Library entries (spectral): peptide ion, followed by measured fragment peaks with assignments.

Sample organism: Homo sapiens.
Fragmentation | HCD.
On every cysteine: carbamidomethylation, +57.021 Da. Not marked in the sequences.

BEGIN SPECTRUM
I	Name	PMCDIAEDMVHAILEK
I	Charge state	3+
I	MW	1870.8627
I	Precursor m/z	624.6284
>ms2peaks
[102.055,28] (immonium E)
[104.053,62] (immonium M)
[110.071,84] (immonium H)
[120.081,98]
[129.102,99] (y1-H2O)
[130.066,14] (y2-NH3²⁺)
[130.086,52] (y1-NH3)
[136.075,48]
[147.112,77] (y1)
[153.102,100]
[157.133,41]
[159.092,16]
[167.055,14]
[173.128,15]
[175.090,30]
[175.118,40]
[185.128,28]
[187.144,33]
[197.128,14]
[201.105,72] (a2)
[201.123,30]
[203.084,27]
[221.084,31]
[225.042,43]
[229.100,29] (b2)
[239.095,80]
[258.144,38] (y2-H2O)
[276.065,51]
[295.103,40]
[299.059,15]
[407.105,15] (internal-MCD)
[502.320,15] (y4)
[504.156,39] (b4)
[573.359,35] (y5)
[614.330,53]
[710.412,42] (y6)
[777.447,15]
[1055.549,14] (y9)
[1185.621,20]
[1255.615,33] (y11)
END SPECTRUM
Certainty: 99%

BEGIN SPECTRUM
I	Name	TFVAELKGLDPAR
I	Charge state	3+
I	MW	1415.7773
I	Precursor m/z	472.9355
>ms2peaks
[101.071,10]
[102.055,8] (immonium E)
[110.072,10]
[120.081,64] (immonium F)
[129.102,59]
[130.065,9]
[130.086,8]
[136.076,12]
[137.116,28]
[143.118,12] (internal-VA-CO)
[147.113,7]
[157.134,6]
[159.091,9]
[171.113,19] (internal-VA)
[173.091,5] (internal-AE-CO)
[175.119,19] (y1)
[176.107,6]
[177.102,6]
[197.128,9]
[199.180,11]
[201.087,10] (internal-AE)
[215.139,5]
[219.149,11]
[221.128,100] (a2)
[242.186,9] (internal-LK)
[249.123,24] (b2)
[300.155,16] (internal-VAE)
[343.209,67] (y3)
[378.722,9] (y7²⁺)
[414.234,5] (internal-KGLD)
[435.264,7] (y8²⁺)
[458.235,5] (y4)
[520.276,16]
[535.303,10] (y10²⁺)
[584.840,7] (y11²⁺)
[628.341,40] (y6)
[639.828,6]
[720.393,7]
[756.436,16] (y7)
[869.523,6] (y8)
END SPECTRUM
Certainty: 99%

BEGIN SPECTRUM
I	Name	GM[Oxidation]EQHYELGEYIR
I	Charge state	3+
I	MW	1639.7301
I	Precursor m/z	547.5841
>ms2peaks
[102.055,28] (immonium E)
[104.053,13] (immonium M)
[110.072,30] (immonium H)
[120.081,60]
[124.039,53]
[129.102,17]
[130.064,13]
[136.076,100] (immonium Y)
[137.116,31]
[141.066,18] (b2-CH4SO)
[147.112,13]
[155.127,15]
[157.133,31]
[159.092,14]
[175.119,21] (y1)
[185.128,34]
[188.037,29]
[205.063,18] (b2)
[414.169,24]
[429.220,15]
[451.267,28] (y3)
[492.559,14]
[526.249,21] (parent-CH4SO³⁺)
[526.584,24] (parent-CH4SO³⁺ 13C)
[560.270,20]
[581.320,17]
[590.288,27] (y9²⁺)
[590.799,14]
[637.331,72] (y5)
[696.817,21]
[709.832,22] (y11-H2O²⁺)
[710.345,40]
[718.845,20] (y11²⁺)
[750.415,29] (y6)
[753.344,13]
[857.428,12]
[879.465,19] (y7)
[891.323,21] (b7)
[972.451,14]
[1042.520,15] (y8)
END SPECTRUM
Certainty: 99%

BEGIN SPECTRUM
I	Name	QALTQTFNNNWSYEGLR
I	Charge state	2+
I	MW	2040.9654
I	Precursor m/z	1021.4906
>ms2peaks
[155.082,7]
[172.108,11] (a2)
[175.119,20] (y1)
[182.093,20] (b2-H2O)
[200.103,48] (b2)
[212.103,8] (internal-TQ-H2O)
[230.113,26] (internal-TQ)
[296.161,20] (b3-NH3)
[313.188,53] (b3)
[345.225,56] (y3)
[379.198,28]
[396.224,23] (b4-H2O)
[397.209,28] (b4-NH3)
[414.233,9] (b4)
[474.269,28] (y4)
[524.282,8] (b5-H2O)
[608.305,23]
[625.334,8] (b6-H2O)
[626.318,8] (b6-NH3)
[637.331,28] (y5)
[724.362,87] (y6)
[910.443,36] (y7)
[1001.460,7] (b9-NH3)
[1003.483,10]
[1003.973,34]
[1012.477,57] (parent-H2O²⁺)
[1012.985,89] (parent-NH3²⁺)
[1024.485,27] (y8)
[1138.515,40]
[1139.535,26]
[1235.555,24] (y10-NH3)
[1252.569,79] (y10)
[1399.638,94] (y11)
[1401.631,26]
[1483.676,31]
[1500.685,100] (y12)
[1628.737,37] (y13)
[1729.804,43] (y14)
[1730.785,39]
[1843.879,11]
END SPECTRUM
Certainty: 99%

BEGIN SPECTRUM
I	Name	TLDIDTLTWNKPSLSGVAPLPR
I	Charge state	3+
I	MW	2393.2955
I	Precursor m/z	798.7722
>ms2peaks
[175.119,10] (y1)
[187.144,82] (a2)
[199.180,6]
[201.123,10] (internal-SL)
[215.139,34] (b2)
[255.145,5] (y2-NH3)
[283.139,6]
[287.135,13]
[288.134,6] (internal-TW)
[330.165,52] (b3)
[344.145,10] (internal-DID)
[471.203,20]
[482.312,23] (y4)
[499.207,8]
[534.741,13]
[553.346,16] (y5)
[598.286,10]
[611.367,5] (y12²⁺)
[655.327,6]
[659.321,6] (b6)
[709.435,14] (y7)
[789.862,6]
[793.406,11]
[796.475,26] (y8)
[811.951,23] (y15²⁺)
[841.480,12]
[861.474,17]
[868.496,6] (y16²⁺)
[869.468,6]
[919.016,10] (y17²⁺)
[969.419,11]
[976.537,33] (y18²⁺)
[1027.577,15]
[1068.488,14]
[1082.590,10]
[1090.596,45] (y20²⁺)
[1093.637,100] (y11)
[1140.653,5]
[1252.590,6]
[1335.769,12] (y13)
END SPECTRUM
Certainty: 99%